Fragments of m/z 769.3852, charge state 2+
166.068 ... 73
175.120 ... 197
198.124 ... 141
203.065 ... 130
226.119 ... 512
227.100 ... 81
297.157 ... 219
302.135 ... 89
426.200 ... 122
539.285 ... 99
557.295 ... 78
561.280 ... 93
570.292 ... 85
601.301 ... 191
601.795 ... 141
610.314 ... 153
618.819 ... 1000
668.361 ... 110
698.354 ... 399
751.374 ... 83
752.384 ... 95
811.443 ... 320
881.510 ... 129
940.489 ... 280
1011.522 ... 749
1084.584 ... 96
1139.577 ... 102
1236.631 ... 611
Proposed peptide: SDVPQAEISGEHLR [99%]
Modified residues: none | Theoretical neutral mass: 1536.7532 Da | Precursor error: +1.7 ppm | Matched intensity: 85% | Cleavages seen: 8 of 13 | Species: Mus musculus | Observed mass: 1536.756 Da | Cleavage: one end was not made by the enzyme
Peak labels: 175.120: y1; 198.124: int. PQ-28; 203.065: b2; 226.119: int. PQ; 297.157: int. PQA; 302.135: b3; 426.200: int. PQAE; 539.285: int. PQAEI; 561.280: y10-18^2; 570.292: y10^2; 610.314: y11-17^2; 618.819: y11^2; 668.361: y12^2; 698.354: y6; 811.443: y7; 940.489: y8; 1011.522: y9; 1139.577: y10; 1236.631: y11

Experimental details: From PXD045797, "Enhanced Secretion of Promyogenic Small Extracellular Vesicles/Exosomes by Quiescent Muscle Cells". Sample: Mus musculus. The sample: strain: C2C12A2 myoblast subclone; material: small extracellular vesicles (exosomes) from culture supernatant; extract: ultracentrifugation exosome pellet, SDS-PAGE in-gel trypsin digest. The proteins had been digested by trypsin. Fragment spectra were generated by HCD and measured on Orbitrap Exploris 240.